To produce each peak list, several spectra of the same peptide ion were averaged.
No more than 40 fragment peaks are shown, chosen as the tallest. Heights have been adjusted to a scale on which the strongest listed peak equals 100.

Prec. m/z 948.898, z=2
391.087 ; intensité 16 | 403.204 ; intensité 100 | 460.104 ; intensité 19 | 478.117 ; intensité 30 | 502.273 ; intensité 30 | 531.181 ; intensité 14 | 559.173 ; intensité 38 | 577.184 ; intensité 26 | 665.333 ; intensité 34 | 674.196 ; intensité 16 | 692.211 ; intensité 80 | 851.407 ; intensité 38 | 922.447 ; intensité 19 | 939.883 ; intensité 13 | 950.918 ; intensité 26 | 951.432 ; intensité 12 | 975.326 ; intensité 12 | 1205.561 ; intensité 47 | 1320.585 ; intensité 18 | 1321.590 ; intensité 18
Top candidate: C[+57.0215]DDSVDPDAAWYVPMR
Chance of being right: 0.99
Alternative assignments: none in contention
PTMs: carbamidomethylation on C1
Calculated monoisotopic mass: 1895.7818 Da
Share of listed intensity explained: 91%
Bonds covered: 9 of 15
Ion assignments:
mz,ion
403.204,y3 +PMR
502.273,y4 +V
665.333,y5 +Y
851.407,y6 +W
922.447,y7 +A
1205.561,y10 +PDA
1320.585,y11 +D
391.087,b3 +C[+57.0215]DD
478.117,b4 +S
577.184,b5 +V
692.211,b6 +D
975.326,b9 +PDA
460.104,b4-H2O
559.173,b5-H2O
674.196,b6-H2O
939.883,p-H2O++
1321.590,y11 M+1

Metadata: This sample is of Zea mays origin. These are CID spectra.